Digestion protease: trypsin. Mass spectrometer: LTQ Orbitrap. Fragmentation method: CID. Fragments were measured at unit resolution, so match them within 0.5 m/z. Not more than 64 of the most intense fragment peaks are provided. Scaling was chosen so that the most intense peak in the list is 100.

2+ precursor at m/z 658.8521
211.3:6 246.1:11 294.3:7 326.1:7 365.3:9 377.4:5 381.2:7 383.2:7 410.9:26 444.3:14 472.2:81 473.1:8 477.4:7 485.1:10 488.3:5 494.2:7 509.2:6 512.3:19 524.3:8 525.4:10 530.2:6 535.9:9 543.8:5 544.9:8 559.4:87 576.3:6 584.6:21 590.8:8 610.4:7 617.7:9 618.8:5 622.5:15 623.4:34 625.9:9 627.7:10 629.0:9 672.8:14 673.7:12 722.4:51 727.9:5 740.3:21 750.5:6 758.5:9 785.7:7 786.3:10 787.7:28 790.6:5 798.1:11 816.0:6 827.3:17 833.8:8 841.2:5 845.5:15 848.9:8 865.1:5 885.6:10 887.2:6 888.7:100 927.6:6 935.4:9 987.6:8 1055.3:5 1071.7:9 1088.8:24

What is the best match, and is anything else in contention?
EVTVTEVSPEVK
P(correct): 99%

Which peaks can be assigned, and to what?
b2-H2O at 211.3 | y2 at 246.1 | y4 at 472.2 | y4 M+1 at 473.1 | b5-H2O at 512.3 | b5 at 530.2 | y10++ at 544.9 | y5 at 559.4 | b7 at 758.5 | y7 at 787.7 | b8 at 845.5 | y8 at 888.7 | y9 at 987.6 | b10 at 1071.7 | y10 at 1088.8

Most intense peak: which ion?
m/z 888.7 represents y8, namely the last 8 residues (TEVSPEVK), charge 1+.

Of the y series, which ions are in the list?
y2, y4, y5, y7, y8, y9 and y10.

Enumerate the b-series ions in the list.
b5, b7, b8 and b10.